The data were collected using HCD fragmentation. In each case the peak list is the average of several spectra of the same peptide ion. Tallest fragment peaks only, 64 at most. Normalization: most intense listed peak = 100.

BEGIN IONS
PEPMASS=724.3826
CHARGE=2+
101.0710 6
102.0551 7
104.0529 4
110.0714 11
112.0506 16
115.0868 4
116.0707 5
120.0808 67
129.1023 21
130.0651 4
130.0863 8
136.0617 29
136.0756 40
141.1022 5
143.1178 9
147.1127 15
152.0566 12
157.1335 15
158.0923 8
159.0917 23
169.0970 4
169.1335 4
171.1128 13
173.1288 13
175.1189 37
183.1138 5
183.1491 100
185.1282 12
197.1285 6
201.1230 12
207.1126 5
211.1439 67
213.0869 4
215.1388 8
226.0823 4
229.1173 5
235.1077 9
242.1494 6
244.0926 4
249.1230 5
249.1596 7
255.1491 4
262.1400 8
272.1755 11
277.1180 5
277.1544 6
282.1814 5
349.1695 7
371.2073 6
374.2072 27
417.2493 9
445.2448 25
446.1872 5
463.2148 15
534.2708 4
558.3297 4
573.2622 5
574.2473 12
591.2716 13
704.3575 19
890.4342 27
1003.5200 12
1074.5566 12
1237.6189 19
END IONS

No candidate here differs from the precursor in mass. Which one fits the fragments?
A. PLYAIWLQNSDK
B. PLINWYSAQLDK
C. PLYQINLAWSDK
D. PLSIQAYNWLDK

A, namely PLYAIWLQNSDK.

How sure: 99%
What each peak is:
Q immonium 101.0710
y1-H2O 129.1023
y1-NH3 130.0863
Y immonium 136.0756
y1 147.1127
internal-AI-CO 157.1335
W immonium 159.0917
a2 183.1491
internal-AI 185.1282
internal-YA-CO 207.1126
b2 211.1439
internal-YA 235.1077
internal-LQ 242.1494
internal-LY-CO 249.1596
y2 262.1400
internal-LY 277.1544
y3 349.1695
internal-AIW 371.2073
b3 374.2072
a4 417.2493
b4 445.2448
y4-NH3 446.1872
y4 463.2148
internal-YAIW 534.2708
b5 558.3297
y5-H2O 573.2622
y5-NH3 574.2473
y5 591.2716
y6 704.3575
y7 890.4342
y8 1003.5200
y9 1074.5566
y10 1237.6189